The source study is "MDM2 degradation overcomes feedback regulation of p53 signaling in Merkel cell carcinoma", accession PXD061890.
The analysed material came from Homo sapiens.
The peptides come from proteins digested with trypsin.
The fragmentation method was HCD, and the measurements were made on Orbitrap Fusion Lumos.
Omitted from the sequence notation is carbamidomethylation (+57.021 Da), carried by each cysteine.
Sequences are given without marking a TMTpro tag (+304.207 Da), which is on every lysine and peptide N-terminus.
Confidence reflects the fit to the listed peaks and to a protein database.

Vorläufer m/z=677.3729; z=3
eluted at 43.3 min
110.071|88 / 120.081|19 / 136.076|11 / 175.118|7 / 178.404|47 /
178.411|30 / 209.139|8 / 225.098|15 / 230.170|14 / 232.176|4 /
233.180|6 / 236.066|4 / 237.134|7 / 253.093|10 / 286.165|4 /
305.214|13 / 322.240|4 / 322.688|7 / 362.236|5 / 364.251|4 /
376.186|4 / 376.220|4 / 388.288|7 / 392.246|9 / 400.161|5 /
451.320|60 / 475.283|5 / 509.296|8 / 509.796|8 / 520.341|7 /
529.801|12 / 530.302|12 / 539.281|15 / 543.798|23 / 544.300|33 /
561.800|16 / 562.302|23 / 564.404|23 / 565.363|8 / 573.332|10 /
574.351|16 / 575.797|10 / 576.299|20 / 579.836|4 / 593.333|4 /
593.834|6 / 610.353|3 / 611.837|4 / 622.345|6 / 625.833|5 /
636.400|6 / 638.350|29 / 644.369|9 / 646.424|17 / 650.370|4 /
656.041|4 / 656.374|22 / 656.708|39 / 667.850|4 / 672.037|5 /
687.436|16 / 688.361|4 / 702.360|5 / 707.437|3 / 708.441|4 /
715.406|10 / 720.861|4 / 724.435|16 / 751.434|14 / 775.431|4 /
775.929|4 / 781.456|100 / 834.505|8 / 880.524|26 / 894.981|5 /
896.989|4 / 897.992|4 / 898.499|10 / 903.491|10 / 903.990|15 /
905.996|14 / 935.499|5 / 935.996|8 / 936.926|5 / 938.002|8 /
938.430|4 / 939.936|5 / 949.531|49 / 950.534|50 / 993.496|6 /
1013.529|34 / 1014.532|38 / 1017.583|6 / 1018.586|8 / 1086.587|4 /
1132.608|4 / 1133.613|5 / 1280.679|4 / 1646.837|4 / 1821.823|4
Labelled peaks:
y(1) +K	451.320
y(2) +L	564.404
y(3) +C	724.435
y(4) +G	781.456
y(5) +V	880.524
y(6) +H	1017.583
y(6)^2	509.296
y(7) +D	1132.608
b(1) +S	392.246
b(2) +M[+15.9949]	539.281
b(3) +V	638.350
b(4) +L	751.434
b(5) +F	898.499
b(6) +D	1013.529
b(7)^2 +H	575.797
b(2)-CH4SO	475.283
b(3)-CH4SO	574.351
b(4)-CH4SO	687.436
b(5)-CH4SO	834.505
b(6)-CH4SO	949.531
b(7)-CH4SO	1086.587
a(1)	364.251
a(3)	610.353
precursor-CH4SO^3	656.041
LFD internal	376.186
FDH internal	400.161
imm(H)	110.071
imm(F)	120.081
whole tag	305.214
y(6)^2 iso1	509.796
b(6)-CH4SO iso1	950.534
b(6) iso1	1014.532
y(7) iso1	1133.613
Possible peptides: {"SM[+15.9949]VLFDHVGCLK": "99%"}
Mods: oxidation on M2 | Chemical formula: C78[13C]14H150N18[15N]4O24S2 | Precursor error: -0.8 ppm | Share of listed intensity explained: 52% | Bonds covered: 11 of 11 | Source protein: DNA topoisomerase 2-alpha (TOP2A, P11388) | Organism: Homo sapiens | Specificity: one end was not made by the enzyme | Order not fixed by the main ion series: none